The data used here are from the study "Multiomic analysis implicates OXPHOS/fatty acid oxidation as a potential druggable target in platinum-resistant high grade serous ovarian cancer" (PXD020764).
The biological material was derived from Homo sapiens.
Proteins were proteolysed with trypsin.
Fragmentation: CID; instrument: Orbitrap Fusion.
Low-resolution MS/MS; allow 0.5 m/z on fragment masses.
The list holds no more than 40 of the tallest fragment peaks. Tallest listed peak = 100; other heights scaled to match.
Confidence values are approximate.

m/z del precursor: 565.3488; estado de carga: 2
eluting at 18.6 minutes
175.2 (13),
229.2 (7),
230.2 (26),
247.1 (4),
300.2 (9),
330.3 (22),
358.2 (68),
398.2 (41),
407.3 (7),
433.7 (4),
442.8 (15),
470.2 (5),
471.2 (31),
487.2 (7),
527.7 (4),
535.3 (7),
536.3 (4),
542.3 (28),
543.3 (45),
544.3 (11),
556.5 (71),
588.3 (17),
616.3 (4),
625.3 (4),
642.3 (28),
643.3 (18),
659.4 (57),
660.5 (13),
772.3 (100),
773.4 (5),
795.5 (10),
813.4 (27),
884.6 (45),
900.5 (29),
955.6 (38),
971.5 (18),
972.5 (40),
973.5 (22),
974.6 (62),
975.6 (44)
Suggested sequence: [+229.1629]-QLATK[+42.0106]AAR (0.99)
Modifications: a TMT 6/10/11-plex tag on the N-terminus and acetylation on K5
Theoretical neutral mass: 1128.6818 Da
Error: +1.1 ppm
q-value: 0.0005
Observed mass: 1128.683 Da
Assignments: y1 = 175.2 | y2-NH3 = 229.2 | y3-NH3 = 300.2 | a1 or y6(2+) = 330.3 | b1 = 358.2 | b5(2+) = 407.3 | b6(2+) = 442.8 | y4-NH3 = 470.2 | b2 = 471.2 | y4 = 487.2 | b3 = 542.3 | precursor-H2O(2+) = 556.5 | y5 = 588.3 | b4-H2O = 625.3 | y6-NH3 = 642.3 | y6 = 659.4 | y6+i = 660.5 | y7 = 772.3 | y7+i = 773.4 | b5-H2O = 795.5 | b5 = 813.4 | b6 = 884.6 | b7 = 955.6